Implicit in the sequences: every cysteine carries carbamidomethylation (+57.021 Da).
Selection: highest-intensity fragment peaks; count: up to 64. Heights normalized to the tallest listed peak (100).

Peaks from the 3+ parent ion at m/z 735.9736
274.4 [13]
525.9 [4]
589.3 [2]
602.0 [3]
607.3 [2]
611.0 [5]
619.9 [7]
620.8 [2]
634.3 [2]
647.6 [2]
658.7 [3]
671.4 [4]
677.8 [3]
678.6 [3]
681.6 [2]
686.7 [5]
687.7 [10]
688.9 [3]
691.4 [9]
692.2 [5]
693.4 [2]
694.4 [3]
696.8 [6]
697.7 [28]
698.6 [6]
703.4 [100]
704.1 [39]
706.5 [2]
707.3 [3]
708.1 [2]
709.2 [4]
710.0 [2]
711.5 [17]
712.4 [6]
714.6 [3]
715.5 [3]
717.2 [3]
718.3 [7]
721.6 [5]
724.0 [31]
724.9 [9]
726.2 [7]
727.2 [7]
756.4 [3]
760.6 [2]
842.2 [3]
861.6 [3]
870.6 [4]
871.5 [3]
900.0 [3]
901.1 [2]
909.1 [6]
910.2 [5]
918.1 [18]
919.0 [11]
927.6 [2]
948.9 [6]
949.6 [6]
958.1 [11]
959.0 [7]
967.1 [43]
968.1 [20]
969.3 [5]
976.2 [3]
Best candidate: RVMHTQCHSTPDS(ph)AEDVR
Conf.: highly likely, 95%
Alternative assignments: none
Modified residues: phosphorylation on S13 | Calculated mass: 2204.9093 Da | Mass error: -4.7 ppm | Intensity explained: 35% | Protein: Alpha-2-HS-glycoprotein (Ahsg, P29699) | Precursor neutral mass: 2204.899 Da | Specificity: one end was not made by the enzyme | Residues whose order the peaks leave open: R1-D12, A14-D16, V17-R18
Ion assignments: 274.4 -> y2 +VR | 589.3 -> y5 +AED | 756.4 -> y6 +S(ph) | 967.1 -> b16 2+ | 760.6 -> b13-H3PO4 2+ | 918.1 -> b16-H3PO4 2+ | 958.1 -> b16-H2O 2+ | 703.4 -> parent-H3PO4 3+

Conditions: This sample is of Mus musculus origin. Sample conditions: material: heart; extract: phosphopeptide enrichment (Fe-IMAC); method: LTQ Orbitrap Velos, CID ion trap MS/MS. The peptides come from proteins digested with trypsin. Peptides were fragmented with CID. Fragment masses are of low resolution, good to about 0.5 m/z.